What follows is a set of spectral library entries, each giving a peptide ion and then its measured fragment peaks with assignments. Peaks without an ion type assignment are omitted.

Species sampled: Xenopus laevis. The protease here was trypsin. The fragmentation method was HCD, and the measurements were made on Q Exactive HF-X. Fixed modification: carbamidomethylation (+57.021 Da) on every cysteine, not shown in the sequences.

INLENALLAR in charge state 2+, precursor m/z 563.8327
[102.055,9] imm E,[175.119,26] y1,[200.139,32] a2,[211.108,23] b2-NH3,[215.139,9] int LE-CO,[228.134,90] b2,
[243.135,7] int LE,[246.156,10] y2,[341.218,13] b3,[357.176,6] int NLE,[359.239,19] y3,[472.323,17] y4,
[543.360,25] y5,[657.404,77] y6,[786.446,92] y7,[899.529,100] y8,[996.553,12] y9-NH3,[1013.571,43] y9
Match probability: 99%

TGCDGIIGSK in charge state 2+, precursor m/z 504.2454
[129.102,100] y1-H2O,[130.086,40] y1-NH3,[131.082,40] a2,[133.043,78] imm C(cam),[147.113,57] y1,[159.076,63] b2,
[234.145,20] y2,[286.139,15] int DGI,[291.166,79] y3,[319.107,15] b3,[333.086,23] int GCD,[404.250,57] y4,
[416.205,14] y8-H2O++,[425.211,18] y8++,[446.170,14] int CDGI,[574.356,57] y6,[689.383,88] y7,[849.409,30] y8,
[906.435,50] y9
Match probability: 99%

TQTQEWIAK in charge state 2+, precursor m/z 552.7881
[101.071,13] imm Q,[102.055,14] imm E,[129.102,60] y1-H2O,[130.086,25] y1-NH3,[147.113,47] y1,[159.091,10] imm W,
[201.123,33] y2-NH3,[202.118,11] a2,[212.103,16] b2-H2O,[213.086,14] b2-NH3,[218.150,49] y2,[230.113,93] b2,
[331.234,23] y3,[359.155,34] int TQE,[493.257,15] y8-H2O++,[517.314,25] y4,[545.234,28] int TQEW,[646.353,22] y5,
[757.385,15] y6-NH3,[774.418,23] y6,[875.461,100] y7,[986.496,12] y8-NH3
Match probability: 99%

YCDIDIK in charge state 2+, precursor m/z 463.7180
[129.102,39] y1-H2O,[130.086,18] y1-NH3,[136.076,100] imm Y,[147.113,37] y1,[260.197,30] y2,[324.102,7] b2,
[344.145,12] int DID,[375.223,8] y3,[439.129,7] b3,[488.309,7] y4,[504.176,18] int CDID,[603.336,13] y5,
[763.365,17] y6
Match probability: 99%